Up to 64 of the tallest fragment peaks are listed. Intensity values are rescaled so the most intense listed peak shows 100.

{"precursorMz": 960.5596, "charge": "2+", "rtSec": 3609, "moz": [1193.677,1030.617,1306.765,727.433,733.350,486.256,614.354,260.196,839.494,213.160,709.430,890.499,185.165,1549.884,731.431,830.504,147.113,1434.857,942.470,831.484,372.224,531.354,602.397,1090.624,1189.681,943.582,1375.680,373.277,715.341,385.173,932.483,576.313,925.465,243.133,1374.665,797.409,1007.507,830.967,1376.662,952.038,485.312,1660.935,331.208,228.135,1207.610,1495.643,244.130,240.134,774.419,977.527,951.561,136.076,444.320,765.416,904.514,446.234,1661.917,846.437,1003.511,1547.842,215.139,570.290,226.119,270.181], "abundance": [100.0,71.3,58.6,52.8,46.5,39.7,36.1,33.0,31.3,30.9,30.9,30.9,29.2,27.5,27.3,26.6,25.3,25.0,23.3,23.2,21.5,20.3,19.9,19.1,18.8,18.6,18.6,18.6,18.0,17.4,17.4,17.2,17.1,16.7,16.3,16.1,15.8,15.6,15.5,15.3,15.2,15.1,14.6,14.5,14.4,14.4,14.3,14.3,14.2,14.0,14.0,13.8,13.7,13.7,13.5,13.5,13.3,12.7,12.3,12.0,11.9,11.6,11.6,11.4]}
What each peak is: y1+ = 147.113, y2+ = 260.196, y3+ = 373.277, y4+ = 444.320, y5+ = 531.354, y6+ = 602.397, y7+ = 731.431, y8+ = 830.504, y9+ = 943.582, y10+ = 1030.617, y11+ = 1193.677, y12+ = 1306.765, y13+ = 1434.857, y14+ = 1549.884, y15++ = 839.494, b2+ = 243.133, b4+ = 486.256, b5+ = 614.354, b6+ = 727.433, b7+ = 890.499, b8+ = 977.527, b9+ = 1090.624, b10+ = 1189.681, b14+ = 1547.842, b14++ = 774.419, b15+ = 1660.935, b15++ = 830.967, b6-H2O+ = 709.430, b14-H2O++ = 765.416, a2+ = 215.139, prec-H2O++ = 951.561, prec-NH3++ = 952.038, int(LV-CO) = 185.165, int(LV) = 213.160, int(KD) = 244.130, int(KDK) = 372.224, imm(Y) = 136.076
Proposed peptides: {"IEKDKLYSLVEASALIK": "secure, 99%"}
Error: +3.5 ppm
Intensity explained: 69%
Bonds covered: 15 of 16
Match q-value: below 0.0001

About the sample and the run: Sample: Maribacter sp. MAR_2009_72. Sample details: strain: MAR_2009_72 (DSM 29384); material: cells; medium: HaHa_100V with 0.3 g/L casamino acids; treatment: galactose; dose: 2 g/L; time: harvest at OD600 0.25. The digesting enzyme was trypsin. Spectra from Q Exactive HF, fragmentation method HCD.